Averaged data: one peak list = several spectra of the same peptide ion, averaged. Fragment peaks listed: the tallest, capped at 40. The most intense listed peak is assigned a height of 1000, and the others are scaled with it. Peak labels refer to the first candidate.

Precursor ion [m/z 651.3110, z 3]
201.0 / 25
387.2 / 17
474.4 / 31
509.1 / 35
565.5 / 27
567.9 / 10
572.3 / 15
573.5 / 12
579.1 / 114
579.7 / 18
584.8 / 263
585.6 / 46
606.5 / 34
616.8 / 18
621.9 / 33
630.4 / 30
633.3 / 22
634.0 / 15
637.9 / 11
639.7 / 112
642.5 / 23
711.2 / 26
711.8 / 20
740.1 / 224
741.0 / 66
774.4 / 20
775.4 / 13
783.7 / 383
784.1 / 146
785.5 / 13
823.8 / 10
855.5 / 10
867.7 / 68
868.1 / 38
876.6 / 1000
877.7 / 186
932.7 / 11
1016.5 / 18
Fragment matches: 1016.5 (y9), 509.1 (y9(2+)), 565.5 (y10(2+)), 711.2 (y12(2+)), 740.1 (y13(2+)), 783.7 (y14(2+)), 876.6 (y15(2+)), 584.8 (y15(3+)), 201.0 (b2), 774.4 (y14-H2O(2+)), 633.3 (b11-H2O(2+)), 579.1 (y15-NH3(3+) or y15-H2O(3+))
Shortlist:
* AEWSGEYISPYAEHGKK [0.90]
Chemical formula: C89H126N22O28 | Matched intensity: 68% | Bond coverage: 6 of 16 | Taxon: Escherichia coli | Residues the ladder does not order: A1-E2, E6-Y7, S9-K17

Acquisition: Organism of origin: Escherichia coli. The method of fragmentation was CID. MS2 resolution: low (0.5 m/z tolerance).